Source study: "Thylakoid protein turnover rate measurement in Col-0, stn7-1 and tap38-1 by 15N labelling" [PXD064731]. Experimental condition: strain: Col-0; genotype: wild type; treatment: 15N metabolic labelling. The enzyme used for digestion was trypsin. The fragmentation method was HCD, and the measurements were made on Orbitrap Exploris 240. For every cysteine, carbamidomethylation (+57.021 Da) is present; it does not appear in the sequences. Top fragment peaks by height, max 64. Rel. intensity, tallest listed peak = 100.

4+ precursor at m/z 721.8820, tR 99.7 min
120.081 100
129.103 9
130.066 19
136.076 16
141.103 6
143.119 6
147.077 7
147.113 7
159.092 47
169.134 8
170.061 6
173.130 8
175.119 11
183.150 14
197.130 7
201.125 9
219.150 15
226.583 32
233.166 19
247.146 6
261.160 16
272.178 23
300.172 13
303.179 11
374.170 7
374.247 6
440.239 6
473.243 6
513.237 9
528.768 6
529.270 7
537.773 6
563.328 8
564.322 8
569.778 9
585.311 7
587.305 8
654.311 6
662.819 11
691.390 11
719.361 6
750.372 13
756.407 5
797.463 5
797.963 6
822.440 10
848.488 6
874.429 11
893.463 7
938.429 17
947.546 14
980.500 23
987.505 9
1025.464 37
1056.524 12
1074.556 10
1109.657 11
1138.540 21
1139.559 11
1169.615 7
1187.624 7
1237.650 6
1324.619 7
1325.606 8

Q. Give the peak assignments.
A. 175.12 y1 +R, 303.18 y3 +GA, 440.24 y4 +H, 587.31 y5 +F, 750.37 y6 +Y, 938.43 y8 +GM, 1025.46 y9 +S, 513.24 y9++, 1138.54 y10 +L, 569.78 y10++, 1324.62 y11 +W, 662.82 y11++, 719.36 y12++ +L, 247.15 b2 +VF, 874.43 b8, 987.51 b9 +L, 537.77 b10++ +S, 1187.62 b11 +I, 654.31 y11-NH3++, 1056.52 b10-H2O, 528.77 b10-H2O++, 1169.62 b11-H2O, 585.31 b11-H2O++, 219.15 a2, 173.13 int. LS-CO, 201.13 int. LS, 233.17 int. IF-CO, 261.16 int. IF, 272.18 int. LW-CO, 300.17 int. LW, 374.25 int. IIF, 120.08 immonium F, 136.08 immonium Y, 159.09 immonium W, 529.27 b10-H2O++ M+1

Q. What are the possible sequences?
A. VFSAHFGQLSIIFLWLSGMYFHGAR
Confidence: 99%
Runners-up: nothing close

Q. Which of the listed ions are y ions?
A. y1, y3, y4, y5, y6, y8, y9, y10, y11 and y12.

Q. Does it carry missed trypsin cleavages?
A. No.

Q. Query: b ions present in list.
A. b2, b8, b9, b10 and b11.